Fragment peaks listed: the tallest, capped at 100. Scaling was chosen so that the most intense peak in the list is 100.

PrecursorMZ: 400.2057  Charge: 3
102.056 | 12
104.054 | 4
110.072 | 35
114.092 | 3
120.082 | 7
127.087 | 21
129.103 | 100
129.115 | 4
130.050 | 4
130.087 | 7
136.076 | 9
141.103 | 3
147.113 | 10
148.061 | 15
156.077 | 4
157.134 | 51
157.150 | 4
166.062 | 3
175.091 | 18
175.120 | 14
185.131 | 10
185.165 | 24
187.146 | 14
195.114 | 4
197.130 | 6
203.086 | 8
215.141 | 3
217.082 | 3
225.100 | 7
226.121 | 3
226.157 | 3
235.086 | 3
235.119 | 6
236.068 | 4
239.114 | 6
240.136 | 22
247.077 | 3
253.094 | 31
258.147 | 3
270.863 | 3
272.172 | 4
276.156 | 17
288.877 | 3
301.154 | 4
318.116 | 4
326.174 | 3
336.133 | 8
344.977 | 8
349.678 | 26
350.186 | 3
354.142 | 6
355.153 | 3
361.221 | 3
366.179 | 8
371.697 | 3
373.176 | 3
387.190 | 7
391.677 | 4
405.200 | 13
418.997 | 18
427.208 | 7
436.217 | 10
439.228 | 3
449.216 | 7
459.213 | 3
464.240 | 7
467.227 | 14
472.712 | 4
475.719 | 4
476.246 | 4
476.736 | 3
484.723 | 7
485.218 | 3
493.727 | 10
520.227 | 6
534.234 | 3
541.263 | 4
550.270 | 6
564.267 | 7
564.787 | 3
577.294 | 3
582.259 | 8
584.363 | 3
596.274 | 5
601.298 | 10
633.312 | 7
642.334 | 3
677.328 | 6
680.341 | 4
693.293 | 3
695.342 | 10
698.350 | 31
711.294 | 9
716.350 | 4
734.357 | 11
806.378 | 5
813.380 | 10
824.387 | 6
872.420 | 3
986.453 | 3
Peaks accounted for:
148.06  y1 +E
276.16  y2 +K
405.20  y3 +E
520.23  y4 +D
633.31  y5 +L
734.36  y6 +T
436.22  y7^2 +H
986.45  y8 +D
493.73  y8^2
550.27  y9^2 +I
130.05  y1-18
258.15  y2-18
387.19  y3-18
716.35  y6-18
427.21  y7-18^2
484.72  y8-18^2
485.22  y8-17^2
541.26  y9-18^2
185.17  a2
336.13  int DHT-18
354.14  int DHT
366.18  int IDH
373.18  int DEK
459.21  int TLDE
467.23  int IDHT
102.06  immonium E
110.07  immonium H
Candidate peptides:
#1 VIDHTLDEKE	99%
Formula: C51H83N13O20 | Calculated monoisotopic mass: 1197.5877 Da | Error: +6.3 ppm | Bonds covered: 9 of 9 | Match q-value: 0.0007 | Protein's organism: Saccharomyces cerevisiae | Measured neutral mass: 1197.595 Da | Peptide ends: one end was not made by the enzyme

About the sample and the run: Source species: Saccharomyces cerevisiae. The study screens AMPylated (and phosphorylated) proteins in yeast mitochondria from wild-type cells and cells lacking the SelO-family AMPylase Fmp40. Percoll-purified mitochondria from both strains were analysed label-free, alongside Trx3-myc pull-downs from both backgrounds. A role for Atp16 serine 29 modification in ATP synthase coupling was then tested with point mutants. Proteins were digested with trypsin. Fragmented using HCD.